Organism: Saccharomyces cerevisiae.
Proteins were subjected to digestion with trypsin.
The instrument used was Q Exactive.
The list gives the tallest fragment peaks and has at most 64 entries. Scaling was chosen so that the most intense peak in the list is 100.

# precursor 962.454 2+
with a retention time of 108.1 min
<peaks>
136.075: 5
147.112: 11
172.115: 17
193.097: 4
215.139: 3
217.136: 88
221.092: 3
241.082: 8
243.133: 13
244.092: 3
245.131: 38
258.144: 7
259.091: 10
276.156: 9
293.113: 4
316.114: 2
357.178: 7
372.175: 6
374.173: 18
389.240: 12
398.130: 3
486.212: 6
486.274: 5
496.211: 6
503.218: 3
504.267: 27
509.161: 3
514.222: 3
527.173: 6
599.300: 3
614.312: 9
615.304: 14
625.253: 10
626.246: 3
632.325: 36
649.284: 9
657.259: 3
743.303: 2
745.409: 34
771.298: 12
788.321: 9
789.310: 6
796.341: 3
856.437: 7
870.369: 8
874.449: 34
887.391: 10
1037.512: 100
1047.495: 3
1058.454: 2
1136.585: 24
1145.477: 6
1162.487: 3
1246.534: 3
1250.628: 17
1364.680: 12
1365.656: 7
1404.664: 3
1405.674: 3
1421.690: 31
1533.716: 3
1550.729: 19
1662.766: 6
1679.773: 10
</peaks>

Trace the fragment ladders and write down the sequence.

The precursor ion at m/z 962.454 carries charge 2+, so its neutral mass is 1922.893 Da.

y ladder as read from the C-terminus, with water plus a proton (19.018) as the base:
y1 147.112: +128.094 = K
y2 276.156: +129.044 = E
y3 389.240: +113.084 = L/I
y4 504.267: +115.027 = D
y5 632.325: +128.058 = Q
y6 745.409: +113.084 = L/I
y7 874.449: +129.040 = E
y8 1037.512: +163.063 = Y
y9 1136.585: +99.073 = V
y10 1250.628: +114.043 = N
y11 1364.680: +114.052 = N
y12 1421.690: +57.010 = G
y13 1550.729: +129.039 = E
y14 1679.773: +129.044 = E
Final y -> MH+: 244.13 = possibly F + P, or L/I + M (order not shown)

With a proton (1.007) as the starting point, the b ladder from the N-terminus reads:
b2 245.131: +244.124 = possibly F + P, or L/I + M (order not shown)
b3 374.173: +129.042 = E
b4 503.218: +129.045 = E
b(n) 788.321: +285.103 = a stretch of undetermined residues
b(n) 887.391: +99.070 = V

Partial sequence: {244.124}EEGNNVYELQDLEK. Read L as L or I.

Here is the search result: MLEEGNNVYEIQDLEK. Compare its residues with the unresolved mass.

ML weighs 244.125, for the gap of 244.124.
Whole peptide: calculated 1922.893 Da, measured 1922.893.

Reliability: almost certain, 99%
Ion assignments:
mz,ion
136.075,Y immonium
147.112,y1
215.139,internal LE-28
217.136,a2
241.082,internal EE-18
243.133,internal LE
244.092,internal QD
245.131,b2
258.144,y2-18
259.091,internal EE
276.156,y2
293.113,internal YE
316.114,internal EEG
357.178,internal IQD
372.175,internal LEE
374.173,b3
389.240,y3
503.218,b4
504.267,y4
614.312,y5-18
615.304,y5-17
632.325,y5
657.259,b6-17
745.409,y6
771.298,b7-17
788.321,b7
856.437,y7-18
870.369,b8-17
874.449,y7
887.391,b8
1037.512,y8
1136.585,y9
1250.628,y10
1364.680,y11
1404.664,y12-17
1405.674,y12-17+i
1421.690,y12
1533.716,y13-17
1550.729,y13
1662.766,y14-17
1679.773,y14